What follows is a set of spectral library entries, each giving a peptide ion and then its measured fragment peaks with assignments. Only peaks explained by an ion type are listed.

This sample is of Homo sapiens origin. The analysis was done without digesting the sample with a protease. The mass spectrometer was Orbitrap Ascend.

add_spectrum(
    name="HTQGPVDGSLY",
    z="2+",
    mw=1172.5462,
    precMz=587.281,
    peak_list=[(110.071,37,"immonium H"),(136.076,183,"immonium Y"),(182.081,239,"y1"),(239.114,37,"b2"),(242.077,101,"internal DGS-H2O"),(260.088,26,"internal DGS"),(295.166,137,"y2"),(367.172,32,"b3"),(369.176,31,"internal GPVD"),(424.194,132,"b4"),(521.248,33,"b5"),(592.321,115,"a6"),(602.307,39,"b6-H2O"),(620.316,333,"b6"),(717.333,32,"b7-H2O"),(735.343,201,"b7"),(774.352,36,"b8-H2O"),(792.364,156,"b8"),(851.402,33,"a9"),(861.386,999,"b9-H2O"),(879.397,673,"b9"),(964.487,66,"a10"),(974.470,201,"b10-H2O"),(992.480,294,"b10")]
)
Probability: 99%

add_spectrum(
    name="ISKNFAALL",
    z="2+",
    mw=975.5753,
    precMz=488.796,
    peak_list=[(120.081,164,"immonium F"),(132.102,166,"y1"),(173.129,62,"a2"),(201.124,36,"b2"),(245.186,248,"y2"),(404.193,55,"internal NFAA"),(590.328,40,"b5"),(633.375,42,"a6"),(661.368,73,"b6"),(704.408,83,"a7"),(715.378,111,"b7-NH3"),(732.403,999,"b7"),(776.466,57,"y7"),(828.464,68,"b8-NH3"),(863.498,203,"y8")]
)
Probability: 99%

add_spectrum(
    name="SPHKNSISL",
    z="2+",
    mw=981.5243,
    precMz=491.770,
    peak_list=[(110.071,98,"immonium H"),(132.102,82,"y1"),(157.097,70,"a2"),(185.092,87,"b2"),(201.124,50,"y2-H2O"),(219.134,363,"y2"),(266.161,36,"internal HK"),(304.141,33,"b3-H2O"),(417.219,65,"b8-H2O(2+)"),(651.322,35,"b6"),(661.389,52,"y6"),(736.410,254,"a7"),(746.393,219,"b7-H2O"),(764.406,139,"b7"),(798.447,999,"y7"),(851.440,140,"b8"),(895.503,167,"y8")]
)
Probability: 99%

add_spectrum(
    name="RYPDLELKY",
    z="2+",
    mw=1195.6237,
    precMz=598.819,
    peak_list=[(136.076,161,"immonium Y"),(310.177,142,"y2"),(423.260,58,"y3"),(532.253,172,"b4"),(590.303,61,"precursor-NH3(2+)"),(645.335,77,"b5"),(746.382,60,"a6"),(774.379,904,"b6"),(859.470,309,"a7"),(887.463,999,"b7")]
)
Probability: 99%